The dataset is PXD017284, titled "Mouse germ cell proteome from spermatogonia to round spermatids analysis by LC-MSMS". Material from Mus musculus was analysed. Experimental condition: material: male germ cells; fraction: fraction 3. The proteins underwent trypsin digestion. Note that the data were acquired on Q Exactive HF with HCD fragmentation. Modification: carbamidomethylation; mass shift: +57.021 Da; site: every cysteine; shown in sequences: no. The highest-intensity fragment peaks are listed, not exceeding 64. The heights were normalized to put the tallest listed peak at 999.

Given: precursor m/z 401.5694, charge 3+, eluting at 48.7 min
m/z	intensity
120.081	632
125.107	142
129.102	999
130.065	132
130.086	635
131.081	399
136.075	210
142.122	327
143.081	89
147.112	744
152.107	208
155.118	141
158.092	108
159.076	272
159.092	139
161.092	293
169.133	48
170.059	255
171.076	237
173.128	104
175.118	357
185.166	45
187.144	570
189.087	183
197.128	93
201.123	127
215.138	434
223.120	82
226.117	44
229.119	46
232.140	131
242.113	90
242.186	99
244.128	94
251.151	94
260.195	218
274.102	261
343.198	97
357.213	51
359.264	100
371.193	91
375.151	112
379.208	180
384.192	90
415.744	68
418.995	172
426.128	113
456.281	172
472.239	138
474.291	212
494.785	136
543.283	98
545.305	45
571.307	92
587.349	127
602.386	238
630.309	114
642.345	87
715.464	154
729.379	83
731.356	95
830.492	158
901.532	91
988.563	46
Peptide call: LTSADLKDVIK, probability 99%
Elemental formula: C53H95N13O18
Theoretical neutral mass: 1201.6918 Da
Backbone bonds with an ion: 10 of 10
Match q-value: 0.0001
Protein match: Cytoplasmic dynein 2 heavy chain 1 (Dync2h1, Q45VK7)
Protein positions: 2602-2612
Taxon: Mus musculus
Measured neutral mass: 1201.686 Da
Assigned peaks: 129.102 -> y1-H2O | 130.086 -> y1-NH3 | 147.112 -> y1 | 187.144 -> a2 | 197.128 -> b2-H2O | 215.138 -> b2 | 242.186 -> y2-H2O | 260.195 -> y2 | 274.102 -> internal SAD | 343.198 -> internal KDV | 357.213 -> internal DLK | 359.264 -> y3 | 375.151 -> internal TSAD | 456.281 -> y4-H2O | 472.239 -> internal DLKD | 474.291 -> y4 | 494.785 -> y9^2 | 545.305 -> y10^2 | 602.386 -> y5 | 715.464 -> y6 | 830.492 -> y7 | 901.532 -> y8 | 988.563 -> y9